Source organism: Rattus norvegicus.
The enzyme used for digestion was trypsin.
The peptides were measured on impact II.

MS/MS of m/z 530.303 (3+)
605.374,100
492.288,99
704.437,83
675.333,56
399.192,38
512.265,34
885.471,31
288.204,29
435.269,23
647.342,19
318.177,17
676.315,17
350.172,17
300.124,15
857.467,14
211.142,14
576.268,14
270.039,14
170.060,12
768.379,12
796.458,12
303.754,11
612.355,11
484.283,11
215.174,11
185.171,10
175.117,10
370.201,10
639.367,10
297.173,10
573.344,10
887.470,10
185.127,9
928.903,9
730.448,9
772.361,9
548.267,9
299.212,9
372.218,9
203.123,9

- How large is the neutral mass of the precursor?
  1587.887 Da = 3 × (m/z − 1.00728).

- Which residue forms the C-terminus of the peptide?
  R, arginine.

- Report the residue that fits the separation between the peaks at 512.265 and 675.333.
  Between the peaks lies a gap of 163.068, matching tyrosine (Y), for which the residue mass is 163.063.

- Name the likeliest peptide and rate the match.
    VPSDLYPLVLGFLR | firm

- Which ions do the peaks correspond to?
  175.117 y1
211.142 internal PL
288.204 y2
318.177 internal LGF
399.192 b4
435.269 y3
492.288 y4
512.265 b5
576.268 internal PSDLY
605.374 y5
675.333 b6
704.437 y6
857.467 a8
885.471 b8

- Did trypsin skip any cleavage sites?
  No, none.

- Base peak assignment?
  That's y5 at m/z 605.374, in other words the last 5 residues (LGFLR), charge 1+.